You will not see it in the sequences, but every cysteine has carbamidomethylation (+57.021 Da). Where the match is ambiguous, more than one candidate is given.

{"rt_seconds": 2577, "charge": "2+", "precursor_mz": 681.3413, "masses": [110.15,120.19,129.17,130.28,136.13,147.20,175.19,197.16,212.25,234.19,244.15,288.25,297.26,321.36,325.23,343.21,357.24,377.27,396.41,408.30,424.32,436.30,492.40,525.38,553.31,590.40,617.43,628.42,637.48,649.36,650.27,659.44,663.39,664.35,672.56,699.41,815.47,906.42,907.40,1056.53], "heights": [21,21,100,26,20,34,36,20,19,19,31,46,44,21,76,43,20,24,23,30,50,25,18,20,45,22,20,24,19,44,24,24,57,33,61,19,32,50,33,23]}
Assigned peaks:
y1+: 147.20
y2+: 234.19
y3+: 321.36
y7+: 815.47
y7++: 408.30
y11++: 617.43
y1-H2O+: 129.17
precursor-H2O++: 672.56
F immonium: 120.19
Y immonium: 136.13
Sequences that fit:
1. KLSM[+15.9949]APSYFSSK | good, 90%
Molecular formula: C61H96N14O19S | Calculated mass: 1360.6697 Da | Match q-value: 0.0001 | Order taken from the database: L2-A5, P6-F9

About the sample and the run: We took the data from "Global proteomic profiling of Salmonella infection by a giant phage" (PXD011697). The sample was taken from Salmonella phage SPN3US. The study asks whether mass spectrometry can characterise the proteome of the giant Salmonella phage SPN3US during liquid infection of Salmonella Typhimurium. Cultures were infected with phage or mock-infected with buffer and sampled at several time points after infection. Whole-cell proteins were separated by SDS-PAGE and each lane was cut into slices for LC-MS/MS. Conditions of this sample: material: cells; medium: M9CA medium with glucose. Proteolytic enzyme: trypsin. These spectra were measured on Orbitrap Fusion Lumos. Fragment masses are of low resolution, good to about 0.5 m/z.